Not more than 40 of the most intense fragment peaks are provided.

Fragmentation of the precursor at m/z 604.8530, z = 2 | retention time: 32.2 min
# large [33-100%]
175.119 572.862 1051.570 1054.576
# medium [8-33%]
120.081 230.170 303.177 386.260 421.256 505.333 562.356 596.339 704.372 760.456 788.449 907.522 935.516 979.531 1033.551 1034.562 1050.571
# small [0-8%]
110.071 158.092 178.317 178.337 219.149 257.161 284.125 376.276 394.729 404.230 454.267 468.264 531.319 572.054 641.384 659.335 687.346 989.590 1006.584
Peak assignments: {"175.119": "y1", "421.256": "y3", "704.372": "y6", "531.319": "y7 2+", "505.333": "b2", "562.356": "b3", "788.449": "b5", "394.729": "b5 2+", "935.516": "b6", "468.264": "b6 2+", "158.092": "y1-NH3", "257.161": "y2-NH3", "404.230": "y3-NH3", "687.346": "y6-NH3", "760.456": "a5", "907.522": "a6", "596.339": "precursor-NH3 2+", "284.125": "int GPE", "641.384": "int K[+229.1629]GPE", "120.081": "imm F", "230.170": "cleaved tag"}
Hits:
  FK[+229.1629]GPEFVR	99%
Modified residues: a TMT 6/10/11-plex tag on K2
Elemental formula: C55[13C]4H90N13[15N]O13
Monoisotopic mass: 1207.6916 Da
Error: -0.2 ppm
Share of listed intensity explained: 46%
Cleavages seen: 6 of 7
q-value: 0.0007
From protein: Serrate RNA effector molecule homolog (SRRT, Q9BXP5)
Location: 722-729
Measured neutral mass: 1207.691 Da
Stretches of unproven order: P4-E5

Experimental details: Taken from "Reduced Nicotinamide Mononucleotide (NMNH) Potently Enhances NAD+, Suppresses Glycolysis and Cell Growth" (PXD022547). Sample source (organism): Homo sapiens. Sample details: material: cultured cells. For digestion, trypsin was used. Measured on Orbitrap Fusion Lumos (HCD).